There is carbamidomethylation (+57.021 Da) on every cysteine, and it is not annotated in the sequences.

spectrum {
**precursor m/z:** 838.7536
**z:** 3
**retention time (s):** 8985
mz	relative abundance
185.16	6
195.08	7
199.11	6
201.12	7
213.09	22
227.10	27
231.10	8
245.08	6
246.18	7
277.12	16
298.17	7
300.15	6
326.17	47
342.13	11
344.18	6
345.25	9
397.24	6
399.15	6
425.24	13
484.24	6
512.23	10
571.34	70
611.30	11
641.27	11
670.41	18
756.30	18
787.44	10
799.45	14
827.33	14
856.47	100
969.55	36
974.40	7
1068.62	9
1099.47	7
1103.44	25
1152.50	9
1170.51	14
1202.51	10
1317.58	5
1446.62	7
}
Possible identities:
- ETIPEDGIEDAFEVLGEVPEVVK (prob. 0.99)
Bond coverage: 13 of 22
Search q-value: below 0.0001
Protein match: Coatomer subunit beta' (LOC115572341, A0A671W6E6)
Position in protein: 503-525
Peaks accounted for: 856.47 = y8, 571.34 = y5, 326.17 = b3-H2O, 969.55 = y9, 227.10 = PE internal, 213.09 = b2-H2O, 670.41 = y6, 277.12 = FE internal, 1170.51 = b11, 799.45 = y7, 425.24 = VPEV internal, 342.13 = PED internal, 641.27 = PEDGIE internal, 512.23 = PEDGI internal, 1068.62 = y10, 345.25 = y3, 1152.50 = b11-H2O, 231.10 = b2, 1446.62 = b13, 246.18 = y2, 1099.47 = b10, 199.11 = PE-CO internal, 245.08 = ED internal, 300.15 = GIE internal, 399.15 = PEDG internal, 344.18 = b3, 1317.58 = b12

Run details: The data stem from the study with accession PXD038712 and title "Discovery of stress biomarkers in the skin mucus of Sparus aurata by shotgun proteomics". The specimen is from Sparus aurata. Experimental condition: material: skin mucus; treatment: hypoxia. Cleaved with trypsin. The instrument in this experiment was Q Exactive.